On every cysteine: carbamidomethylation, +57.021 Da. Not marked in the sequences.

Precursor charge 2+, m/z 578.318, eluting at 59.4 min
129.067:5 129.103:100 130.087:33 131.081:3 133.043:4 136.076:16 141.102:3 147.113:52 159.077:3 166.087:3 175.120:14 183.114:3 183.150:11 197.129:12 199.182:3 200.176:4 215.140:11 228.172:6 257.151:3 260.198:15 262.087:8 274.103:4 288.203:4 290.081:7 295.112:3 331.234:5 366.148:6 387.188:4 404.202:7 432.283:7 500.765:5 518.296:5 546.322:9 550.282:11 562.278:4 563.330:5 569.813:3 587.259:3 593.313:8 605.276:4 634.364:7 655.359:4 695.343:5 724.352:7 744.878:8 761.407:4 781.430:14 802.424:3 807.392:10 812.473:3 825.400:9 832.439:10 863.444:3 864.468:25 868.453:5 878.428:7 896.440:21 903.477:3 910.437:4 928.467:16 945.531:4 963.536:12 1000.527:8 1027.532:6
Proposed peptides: {"KVM(ox)FAMTAIK": "very strong"}
Modifications: oxidation on M3; Molecular formula: C52H90N12O13S2; Calculated mass: 1154.6192 Da; Bond coverage: 9 of 9; Order taken from the database: none
Assigned peaks:
129.067 5 ?
129.103 100 y_1-H2O
130.087 33 y_1-NH3
131.081 3 ?
133.043 4 ?
136.076 16 ?
141.102 3 ?
147.113 52 y_1
159.077 3 ?
166.087 3 ?
175.120 14 ?
183.114 3 ?
183.150 11 ?
197.129 12 ?
199.182 3 ?
200.176 4 a_2
215.140 11 ?
228.172 6 b_2
257.151 3 ?
260.198 15 y_2
262.087 8 ?
274.103 4 ?
288.203 4 ?
290.081 7 ?
295.112 3 ?
331.234 5 y_3
366.148 6 int. M(ox)FA
387.188 4 ?
404.202 7 b_7-H2O^2+
432.283 7 y_4
500.765 5 ?
518.296 5 ?
546.322 9 precursor-CH4SO^2+
550.282 11 ?
562.278 4 ?
563.330 5 y_5
569.813 3 ?
587.259 3 ?
593.313 8 b_5
605.276 4 ?
634.364 7 y_6
655.359 4 ?
695.343 5 ?
724.352 7 b_6
744.878 8 ?
761.407 4 b_7-CH4SO
781.430 14 y_7
802.424 3 ?
807.392 10 b_7-H2O
812.473 3 ?
825.400 9 b_7
832.439 10 b_8-CH4SO
863.444 3 ?
864.468 25 y_8-CH4SO
868.453 5 ?
878.428 7 b_8-H2O
896.440 21 b_8
903.477 3 ?
910.437 4 ?
928.467 16 y_8
945.531 4 b_9-CH4SO
963.536 12 y_9-CH4SO
1000.527 8 ?
1027.532 6 y_9

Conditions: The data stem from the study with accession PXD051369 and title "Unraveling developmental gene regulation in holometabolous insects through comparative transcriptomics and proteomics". Organism(s): Bombyx mori. Sample details: material: whole animal; time: pupa, day 3 post-pupation; stage: pupa. Cleaved with trypsin. Precursors were fragmented using HCD; instrument: Orbitrap Exploris 480.